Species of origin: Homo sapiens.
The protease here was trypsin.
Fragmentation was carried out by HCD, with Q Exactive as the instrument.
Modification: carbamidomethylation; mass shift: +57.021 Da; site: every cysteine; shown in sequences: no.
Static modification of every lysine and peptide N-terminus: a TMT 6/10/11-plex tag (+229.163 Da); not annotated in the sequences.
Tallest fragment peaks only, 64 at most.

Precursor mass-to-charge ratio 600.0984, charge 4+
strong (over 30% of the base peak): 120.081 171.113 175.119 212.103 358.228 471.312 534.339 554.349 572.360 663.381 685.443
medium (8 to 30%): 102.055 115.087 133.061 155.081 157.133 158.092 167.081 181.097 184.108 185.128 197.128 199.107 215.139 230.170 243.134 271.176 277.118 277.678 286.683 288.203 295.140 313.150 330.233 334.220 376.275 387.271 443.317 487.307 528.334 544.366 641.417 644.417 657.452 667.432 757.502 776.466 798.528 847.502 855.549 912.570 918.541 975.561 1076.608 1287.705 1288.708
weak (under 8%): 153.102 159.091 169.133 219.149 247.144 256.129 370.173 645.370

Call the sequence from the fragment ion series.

With m/z 600.0984 and charge 4+, the precursor has a neutral mass of 2396.364 Da.

Reading the y ions from the C-terminus, with water plus a proton (19.018) as the start:
y1 175.119: +156.101 = R
y2 288.203: +113.084 = L/I
y3 387.271: +99.068 = V
y4 534.339: +147.068 = F
y5 663.381: +129.042 = E
y6 776.466: +113.085 = L/I
y7 847.502: +71.036 = A
y8 918.541: +71.039 = A
y9 975.561: +57.020 = G
y10 1076.608: +101.047 = T
y12 1287.705: +211.097 = tentatively N + P, order unknown
From the final y ion to the full peptide (MH+): 1109.67 = an unresolved gap

From a start of one proton (1.007), the b ions read from the N-terminal end:
b1 358.228: +357.221 = Q with the terminal +229.16
b2 471.312: +113.084 = L/I
b3 572.360: +101.048 = T
b4 685.443: +113.083 = L/I
b5 798.528: +113.085 = L/I
b6 855.549: +57.021 = G
b7 912.570: +57.021 = G

b 912.570 plus y 1287.705 differs from the neutral mass plus two protons by 198.10 = tentatively P + T, order unknown

The steps fix QLTLLGG<198.10><211.097>TGAALEFVLR, where a mass stands for residues that they leave open. L is written for L/I.

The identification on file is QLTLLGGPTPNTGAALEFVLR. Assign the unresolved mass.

PT accounts for the 198.10 gap (calc. 198.100).
PN accounts for the 211.097 gap (calc. 211.096).
Whole peptide: calculated 2396.363 Da, measured 2396.364.

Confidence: 0.99
Fragment assignments: 175.119: y1, 288.203: y2, 387.271: y3, 534.339: y4, 663.381: y5, 776.466: y6, 847.502: y7, 918.541: y8, 975.561: y9, 1076.608: y10, 1287.705: y12, 358.228: b1, 471.312: b2, 572.360: b3, 685.443: b4, 798.528: b5, 855.549: b6, 912.570: b7, 158.092: y1-NH3, 271.176: y2-NH3, 645.370: y5-H2O, 554.349: b3-H2O, 667.432: b4-H2O, 330.233: a1, 443.317: a2, 544.366: a3, 657.452: a4, 155.081: GP internal, 157.133: AL-CO internal, 171.113: LG internal, 181.097: PT-H2O internal, 184.108: PN-CO internal, 185.128: AL internal, 197.128: LT-H2O internal, 199.107: PT internal, 212.103: PN internal, 215.139: LT internal, 219.149: FV-CO internal, 243.134: LE internal, 247.144: FV internal, 256.129: GPT internal, 277.118: EF internal, 295.140: TPN-H2O internal, 313.150: TPN internal, 370.173: PNTG internal, 102.055: immonium E, 120.081: immonium F, 230.170: cleaved tag, 1288.708: y12 iso1